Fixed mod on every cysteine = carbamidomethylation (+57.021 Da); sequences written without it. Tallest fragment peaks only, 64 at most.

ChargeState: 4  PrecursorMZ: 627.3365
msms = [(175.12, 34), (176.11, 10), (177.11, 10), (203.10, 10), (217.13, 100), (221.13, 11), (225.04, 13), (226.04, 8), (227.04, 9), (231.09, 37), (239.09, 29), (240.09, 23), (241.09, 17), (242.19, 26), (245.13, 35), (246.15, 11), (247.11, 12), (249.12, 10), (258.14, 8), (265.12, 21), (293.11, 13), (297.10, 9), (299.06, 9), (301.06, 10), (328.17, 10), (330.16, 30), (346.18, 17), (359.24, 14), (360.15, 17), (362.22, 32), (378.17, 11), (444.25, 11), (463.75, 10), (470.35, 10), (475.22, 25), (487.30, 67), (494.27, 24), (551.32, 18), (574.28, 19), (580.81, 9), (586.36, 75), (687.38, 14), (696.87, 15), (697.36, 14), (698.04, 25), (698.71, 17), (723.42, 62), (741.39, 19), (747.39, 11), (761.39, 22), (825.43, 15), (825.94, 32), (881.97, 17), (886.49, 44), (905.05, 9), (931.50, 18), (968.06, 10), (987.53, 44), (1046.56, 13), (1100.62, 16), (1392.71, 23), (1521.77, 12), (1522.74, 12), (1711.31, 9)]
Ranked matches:
1) GIPFTEVLKEYELTYHVQLAR [very high]
PTMs: none
Chemical formula: C117H180N28O33
Calculated monoisotopic mass: 2505.3268 Da
Precursor mass error: -3.9 ppm
Source protein: Uncharacterized protein (NITMOv2_1737, A0A0K2GC16)
Location: 54-74
Species: Nitrospira moscoviensis
Observed mass: 2505.317 Da
Order not fixed by the main ion series: G1-F4, T5-E6, Y11-E12
Assigned peaks: 175.12: y1, 203.10: internal TE-CO, 217.13: internal PF-CO, 221.13: internal FT-CO, 231.09: internal TE, 242.19: internal LK, 245.13: internal PF, 246.15: y2, 247.11: internal TY-H2O, 249.12: internal FT, 258.14: internal KE, 265.12: internal TY, 293.11: internal EY, 328.17: internal PFT-H2O, 330.16: internal TEV, 346.18: internal PFT, 359.24: y3, 360.15: internal FTE-H2O, 362.22: y6²⁺, 378.17: internal FTE, 475.22: internal PFTE, 487.30: y4, 494.27: y8²⁺, 574.28: internal PFTEV, 586.36: y5, 696.87: y11²⁺, 698.04: y17³⁺, 723.42: y6, 761.39: y12²⁺, 825.43: y13²⁺, 881.97: y14²⁺, 886.49: y7, 931.50: y15²⁺, 987.53: y8, 1046.56: y17²⁺, 1100.62: y9, 1392.71: y11, 1521.77: y12

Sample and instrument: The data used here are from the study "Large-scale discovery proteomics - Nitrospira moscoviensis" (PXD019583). The sample is from Nitrospira moscoviensis. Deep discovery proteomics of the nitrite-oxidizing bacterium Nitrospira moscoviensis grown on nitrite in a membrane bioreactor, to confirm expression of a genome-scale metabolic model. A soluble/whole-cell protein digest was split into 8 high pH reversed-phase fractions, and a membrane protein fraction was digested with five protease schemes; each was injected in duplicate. The peptides come from proteins digested with trypsin. Instrument: Q Exactive.